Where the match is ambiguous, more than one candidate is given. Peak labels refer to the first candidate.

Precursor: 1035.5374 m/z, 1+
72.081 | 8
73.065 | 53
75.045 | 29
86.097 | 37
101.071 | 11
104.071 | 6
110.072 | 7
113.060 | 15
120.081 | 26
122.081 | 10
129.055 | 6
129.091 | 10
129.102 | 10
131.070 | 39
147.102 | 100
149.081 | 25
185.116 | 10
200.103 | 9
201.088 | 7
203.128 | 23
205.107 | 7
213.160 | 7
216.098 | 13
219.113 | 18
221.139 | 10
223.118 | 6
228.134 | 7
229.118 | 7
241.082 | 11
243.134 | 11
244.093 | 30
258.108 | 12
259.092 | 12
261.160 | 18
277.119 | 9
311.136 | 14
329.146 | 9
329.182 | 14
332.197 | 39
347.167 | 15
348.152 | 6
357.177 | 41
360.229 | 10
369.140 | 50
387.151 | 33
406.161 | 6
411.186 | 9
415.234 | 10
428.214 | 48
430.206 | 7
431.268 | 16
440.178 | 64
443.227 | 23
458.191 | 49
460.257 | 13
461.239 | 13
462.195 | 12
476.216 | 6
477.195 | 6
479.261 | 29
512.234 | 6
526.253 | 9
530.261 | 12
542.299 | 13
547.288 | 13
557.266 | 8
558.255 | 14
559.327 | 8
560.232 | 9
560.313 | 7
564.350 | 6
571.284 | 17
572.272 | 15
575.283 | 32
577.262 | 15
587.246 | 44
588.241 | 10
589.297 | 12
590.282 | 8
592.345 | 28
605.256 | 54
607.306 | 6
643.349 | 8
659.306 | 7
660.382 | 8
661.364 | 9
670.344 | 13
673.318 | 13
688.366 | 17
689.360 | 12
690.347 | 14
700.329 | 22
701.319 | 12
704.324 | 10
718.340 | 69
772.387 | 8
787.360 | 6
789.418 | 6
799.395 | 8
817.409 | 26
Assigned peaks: imm(V) at 72.08 | imm(L/I) at 86.10 | imm(Q) at 101.07 | imm(F) at 120.08 | b2 at 259.09 | int EQA-18 at 311.14 | int EQA at 329.15 | int AFL at 332.20 | int FLV at 360.23 | b3 at 387.15 | int AFLV at 431.27 | b4-18 at 440.18 | b4 at 458.19 | int QAFL at 460.26 | int EQAF at 476.22 | a5 at 577.26 | b5-18 at 587.25 | b5 at 605.26 | a6 at 690.35 | b6-18 at 700.33 | b6-17 at 701.32 | b6 at 718.34 | a7 at 789.42 | b7-18 at 799.40 | b7 at 817.41
Potential peptides:
- EEQAFLVSL - 0.99
PTMs: none
Calculated monoisotopic mass: 1034.5284 Da
Precursor error: +1.6 ppm
Intensity explained: 35%
Protein: AT-rich interactive domain-containing protein 5A (ARID5A, Q03989)
Position in protein: 57-65
Neutral mass: 1034.530 Da

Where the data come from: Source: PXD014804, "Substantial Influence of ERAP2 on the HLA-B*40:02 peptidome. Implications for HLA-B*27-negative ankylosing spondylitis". The material is from Homo sapiens. Sample details: strain: HMy2.C1R transfected with HLA-B*40:02; material: B lymphoblastoid cells; extract: HLA class I-bound peptides (W6/32 immunoaffinity, acid elution). The peptides were not produced by a protease digestion step. The peptide ions were fragmented by HCD; the mass spectrometer was Q Exactive.